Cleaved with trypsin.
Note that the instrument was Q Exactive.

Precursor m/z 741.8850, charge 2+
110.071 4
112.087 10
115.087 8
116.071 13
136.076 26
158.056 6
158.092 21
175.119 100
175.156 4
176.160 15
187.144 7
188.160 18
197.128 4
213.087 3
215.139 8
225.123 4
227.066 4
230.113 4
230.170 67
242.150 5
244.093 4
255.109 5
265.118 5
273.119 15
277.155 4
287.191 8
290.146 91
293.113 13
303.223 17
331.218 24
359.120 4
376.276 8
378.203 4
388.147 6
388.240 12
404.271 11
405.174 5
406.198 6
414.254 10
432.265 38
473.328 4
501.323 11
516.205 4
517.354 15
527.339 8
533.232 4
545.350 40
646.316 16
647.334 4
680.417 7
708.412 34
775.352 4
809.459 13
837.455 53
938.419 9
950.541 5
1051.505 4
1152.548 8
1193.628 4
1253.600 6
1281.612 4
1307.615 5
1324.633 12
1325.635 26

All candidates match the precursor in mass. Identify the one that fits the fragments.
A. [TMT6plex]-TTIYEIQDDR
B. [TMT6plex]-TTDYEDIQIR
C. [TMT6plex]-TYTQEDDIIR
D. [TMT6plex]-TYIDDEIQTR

A, sequence [TMT6plex]-TTIYEIQDDR.

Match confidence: almost certain
Fragment ions:
175.119,y1
290.146,y2
405.174,y3
533.232,y4
646.316,y5
775.352,y6
938.419,y7
1051.505,y8
1152.548,y9
331.218,b1
432.265,b2
545.350,b3
708.412,b4
837.455,b5
950.541,b6
1193.628,b8
158.092,y1-NH3
273.119,y2-NH3
388.147,y3-NH3
516.205,y4-NH3
414.254,b2-H2O
527.339,b3-H2O
303.223,a1
404.271,a2
517.354,a3
680.417,a4
809.459,a5
187.144,internal TI-CO
197.128,internal TI-H2O
215.139,internal TI
242.150,internal IQ
244.093,internal QD
265.118,internal YE-CO
277.155,internal IY
293.113,internal YE
359.120,internal QDD
378.203,internal TIY
406.198,internal IYE
112.087,imm R-NH3
136.076,imm Y
230.170,cleaved tag